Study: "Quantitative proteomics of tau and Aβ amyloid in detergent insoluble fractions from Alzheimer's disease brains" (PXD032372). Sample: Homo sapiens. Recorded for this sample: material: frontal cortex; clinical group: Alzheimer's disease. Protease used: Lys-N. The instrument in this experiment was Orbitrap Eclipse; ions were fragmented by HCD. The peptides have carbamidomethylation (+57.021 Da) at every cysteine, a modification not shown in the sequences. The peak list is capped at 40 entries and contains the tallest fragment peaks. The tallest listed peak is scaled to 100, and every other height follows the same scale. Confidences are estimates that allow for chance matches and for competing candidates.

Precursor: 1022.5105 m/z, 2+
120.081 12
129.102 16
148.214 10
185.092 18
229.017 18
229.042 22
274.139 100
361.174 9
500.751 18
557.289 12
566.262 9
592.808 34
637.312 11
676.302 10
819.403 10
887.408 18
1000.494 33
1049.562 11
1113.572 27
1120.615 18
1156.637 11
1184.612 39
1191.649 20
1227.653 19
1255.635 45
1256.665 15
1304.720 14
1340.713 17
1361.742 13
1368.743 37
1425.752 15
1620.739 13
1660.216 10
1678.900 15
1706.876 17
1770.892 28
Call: M(ox)RYVASYLLAALGGNSSPSA
ID confidence: 0.99
Calculated monoisotopic mass: 2043.0095 Da; Error: -1.5 ppm; Explained intensity: 67%; Bonds covered: 10 of 19; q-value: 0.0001; Protein's organism: Homo sapiens; Observed mass: 2043.006 Da; Order not shown by the fragments: M1-A5, S6-Y7, G14-S16, P18-A20
Peaks accounted for: 185.092 is int SP, 274.139 is y3, 361.174 is y4, 592.808 is b10++, 637.312 is b5, 676.302 is y8, 887.408 is b7, 1000.494 is b8, 1113.572 is b9, 1120.615 is b10-CH4SO, 1184.612 is b10, 1191.649 is b11-CH4SO, 1227.653 is a11, 1255.635 is b11, 1368.743 is b12, 1425.752 is b13, 1706.876 is b17-CH4SO, 1770.892 is b17